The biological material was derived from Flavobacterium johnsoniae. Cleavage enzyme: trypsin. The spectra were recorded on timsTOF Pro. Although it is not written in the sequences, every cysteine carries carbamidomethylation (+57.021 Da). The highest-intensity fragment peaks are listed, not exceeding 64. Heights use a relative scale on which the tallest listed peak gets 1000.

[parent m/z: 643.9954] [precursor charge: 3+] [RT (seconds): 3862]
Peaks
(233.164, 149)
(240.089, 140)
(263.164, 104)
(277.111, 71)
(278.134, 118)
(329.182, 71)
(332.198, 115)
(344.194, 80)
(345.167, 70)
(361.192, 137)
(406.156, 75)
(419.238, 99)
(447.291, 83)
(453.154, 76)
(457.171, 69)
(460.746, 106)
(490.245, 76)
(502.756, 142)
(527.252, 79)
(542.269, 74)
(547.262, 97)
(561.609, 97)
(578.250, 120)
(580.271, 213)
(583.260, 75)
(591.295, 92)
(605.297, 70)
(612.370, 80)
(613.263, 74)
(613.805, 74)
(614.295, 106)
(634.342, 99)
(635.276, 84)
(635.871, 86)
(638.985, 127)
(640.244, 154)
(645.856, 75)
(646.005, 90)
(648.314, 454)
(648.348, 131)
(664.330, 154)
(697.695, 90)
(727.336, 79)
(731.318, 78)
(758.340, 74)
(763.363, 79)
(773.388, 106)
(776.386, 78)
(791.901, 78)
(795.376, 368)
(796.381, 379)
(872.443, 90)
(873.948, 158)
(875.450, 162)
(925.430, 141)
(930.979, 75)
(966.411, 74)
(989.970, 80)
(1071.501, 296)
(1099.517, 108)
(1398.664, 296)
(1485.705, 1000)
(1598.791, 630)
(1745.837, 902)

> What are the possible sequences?
ALFISATQKENFEEFR - confident

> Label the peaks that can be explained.
  332.198 b3
  580.271 y4
  613.805 y9 2+
  664.330 y10 2+
  727.336 y5
  796.381 b14-NH3 2+
  1398.664 y11
  1485.705 y12
  1598.791 y13
  1745.837 y14
Another precursor seems to contribute: SEFEFGTEWR (2+, m/z 644.29): y3 490.245, y4 591.295, y5 648.314, y6 795.376